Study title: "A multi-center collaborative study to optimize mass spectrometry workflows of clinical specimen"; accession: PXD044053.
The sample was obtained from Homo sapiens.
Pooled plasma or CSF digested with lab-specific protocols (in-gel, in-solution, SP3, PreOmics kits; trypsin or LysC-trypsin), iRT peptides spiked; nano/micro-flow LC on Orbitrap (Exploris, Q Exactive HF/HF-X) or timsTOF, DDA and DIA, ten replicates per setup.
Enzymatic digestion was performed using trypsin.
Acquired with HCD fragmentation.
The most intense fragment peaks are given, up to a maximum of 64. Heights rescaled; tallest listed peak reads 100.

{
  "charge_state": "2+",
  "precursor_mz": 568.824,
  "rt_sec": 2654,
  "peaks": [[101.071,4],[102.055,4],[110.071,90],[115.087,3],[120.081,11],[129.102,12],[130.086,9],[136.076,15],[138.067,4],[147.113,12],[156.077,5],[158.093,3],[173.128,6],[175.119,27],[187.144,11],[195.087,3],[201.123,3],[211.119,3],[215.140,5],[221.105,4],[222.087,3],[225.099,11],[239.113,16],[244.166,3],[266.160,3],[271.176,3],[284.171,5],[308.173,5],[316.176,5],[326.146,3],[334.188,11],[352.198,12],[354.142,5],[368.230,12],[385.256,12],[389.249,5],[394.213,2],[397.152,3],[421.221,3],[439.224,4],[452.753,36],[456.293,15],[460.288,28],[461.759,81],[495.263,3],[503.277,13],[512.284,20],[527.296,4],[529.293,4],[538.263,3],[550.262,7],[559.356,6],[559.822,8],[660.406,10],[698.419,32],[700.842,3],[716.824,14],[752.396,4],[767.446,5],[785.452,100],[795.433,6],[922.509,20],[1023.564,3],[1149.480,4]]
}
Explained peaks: 175.119 [y1] | 385.256 [y3] | 456.293 [y4] | 698.419 [y6] | 785.452 [y7] | 922.509 [y8] | 461.759 [y8^2] | 1023.564 [y9] | 512.284 [y9^2] | 215.140 [b2] | 352.198 [b3] | 752.396 [b7] | 158.093 [y1-NH3] | 271.176 [y2-NH3] | 368.230 [y3-NH3] | 767.446 [y7-H2O] | 452.753 [y8-H2O^2] | 503.277 [y9-H2O^2] | 334.188 [b3-H2O] | 421.221 [b4-H2O] | 550.262 [b5-H2O] | 187.144 [a2] | 559.822 [parent-H2O^2] | 211.119 [int. TH-CO] | 221.105 [int. TH-H2O] | 225.099 [int. HS] | 239.113 [int. TH] | 326.146 [int. THS] | 354.142 [int. HSE] | 102.055 [immonium E] | 110.071 [immonium H]
Proposed sequence: LTHSELAPLR (prob. 0.99)
Elemental formula: C50H85N15O15; Explained intensity: 73%; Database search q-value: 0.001; Protein match: SPARC-like protein 1 (SPARCL1, Q14515); Protein positions: 608-617; Protein's organism: Homo sapiens; Precursor neutral mass: 1135.633 Da; Specificity: one end was not made by the enzyme; Residues whose order the peaks leave open: E5-L6, P8-L9